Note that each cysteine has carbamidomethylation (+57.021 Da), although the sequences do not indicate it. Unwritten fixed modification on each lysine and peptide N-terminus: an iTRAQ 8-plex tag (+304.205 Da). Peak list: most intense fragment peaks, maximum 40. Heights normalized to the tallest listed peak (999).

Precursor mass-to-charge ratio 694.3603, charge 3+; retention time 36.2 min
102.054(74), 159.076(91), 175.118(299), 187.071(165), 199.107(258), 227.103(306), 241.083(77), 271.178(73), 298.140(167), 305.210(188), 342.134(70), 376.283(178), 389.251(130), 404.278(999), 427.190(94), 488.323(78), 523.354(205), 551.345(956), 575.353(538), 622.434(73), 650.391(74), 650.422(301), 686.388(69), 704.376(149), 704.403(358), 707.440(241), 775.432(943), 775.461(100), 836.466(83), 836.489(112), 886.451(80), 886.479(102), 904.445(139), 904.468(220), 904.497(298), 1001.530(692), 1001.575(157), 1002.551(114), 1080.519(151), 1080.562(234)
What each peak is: y1 175.12, y3 389.25, y4 488.32, y5 575.35, y6 704.40, y7 775.43, y8 904.47, y9 1001.53, b1 404.28, b2 551.35, b3 650.42, b4 707.44, b5 836.49, b7 1080.56, y2-NH3 271.18, y6-H2O 686.39, y8-H2O 886.45, a1 376.28, a2 523.35, a3 622.43, GE-CO internal 159.08, GE internal 187.07, PE-CO internal 199.11, PE internal 227.10, PEA internal 298.14, imm(E) 102.05
Possible peptides:
- VFVGEEDPEAESVTLR	high, 99%
PTMs: only the fixed ones | Formula: C84[13C]7H145N22[15N]O32 | Theoretical neutral mass: 2080.0631 Da | Mass error: -1.9 ppm | Taxon: Felis catus | Precursor neutral mass: 2080.059 Da | Order not fixed by the main ion series: E6-D7, T14-L15

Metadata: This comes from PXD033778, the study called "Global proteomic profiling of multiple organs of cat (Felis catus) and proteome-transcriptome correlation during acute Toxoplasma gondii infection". The sample was taken from Felis catus. Experimental condition: time: 7 days post-infection. Proteins were subjected to digestion with trypsin. Source instrument: TripleTOF 5600.